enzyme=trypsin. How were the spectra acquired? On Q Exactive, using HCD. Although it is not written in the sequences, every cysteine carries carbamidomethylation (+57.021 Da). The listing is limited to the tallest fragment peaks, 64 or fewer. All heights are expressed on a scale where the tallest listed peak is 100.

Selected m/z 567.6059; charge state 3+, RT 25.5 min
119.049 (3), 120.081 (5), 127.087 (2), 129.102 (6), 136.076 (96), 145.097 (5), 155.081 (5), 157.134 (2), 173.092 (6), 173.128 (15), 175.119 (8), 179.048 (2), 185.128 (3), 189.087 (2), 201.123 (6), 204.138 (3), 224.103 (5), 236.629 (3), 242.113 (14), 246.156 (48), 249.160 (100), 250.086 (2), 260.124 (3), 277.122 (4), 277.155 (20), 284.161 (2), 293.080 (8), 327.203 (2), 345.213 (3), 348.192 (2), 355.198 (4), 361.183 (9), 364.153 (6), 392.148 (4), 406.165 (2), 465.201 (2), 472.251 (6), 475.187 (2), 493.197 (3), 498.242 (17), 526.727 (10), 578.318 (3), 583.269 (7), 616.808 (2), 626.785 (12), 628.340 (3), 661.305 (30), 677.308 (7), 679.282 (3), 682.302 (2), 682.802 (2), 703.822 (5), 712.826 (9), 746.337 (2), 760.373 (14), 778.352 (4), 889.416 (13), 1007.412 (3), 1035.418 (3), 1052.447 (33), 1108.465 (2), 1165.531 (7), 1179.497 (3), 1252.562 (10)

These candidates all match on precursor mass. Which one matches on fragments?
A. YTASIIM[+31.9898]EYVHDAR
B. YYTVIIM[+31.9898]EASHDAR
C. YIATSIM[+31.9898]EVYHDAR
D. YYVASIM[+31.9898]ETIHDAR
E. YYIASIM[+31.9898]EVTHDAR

C = YIATSIM[+31.9898]EVYHDAR.

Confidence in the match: 90%
Fragment annotation: {"249.160": "a2", "136.076": "imm Y", "246.156": "y2", "1052.447": "y8", "661.305": "y5", "277.155": "b2", "498.242": "y4", "173.128": "int SI-CO", "760.373": "y6", "242.113": "int ATS-H2O", "889.416": "y7", "626.785": "y10^2", "1252.562": "y10", "526.727": "y8^2", "712.826": "y12^2", "361.183": "y3", "175.119": "y1", "293.080": "int M[+31.9898]E", "1165.531": "y9", "677.308": "y11^2", "583.269": "y9^2", "201.123": "int SI", "173.092": "int AT", "364.153": "int SIM[+31.9898]", "155.081": "int AT-H2O", "145.097": "int AT-CO", "703.822": "y12-H2O^2", "277.122": "int IM[+31.9898]", "392.148": "int M[+31.9898]EV", "493.197": "int SIM[+31.9898]E", "185.128": "int IA", "260.124": "int ATS", "1035.418": "y8-NH3", "189.087": "int TS", "348.192": "b3", "406.165": "int IM[+31.9898]E", "157.134": "int IA-CO", "465.201": "int TSIM[+31.9898]"}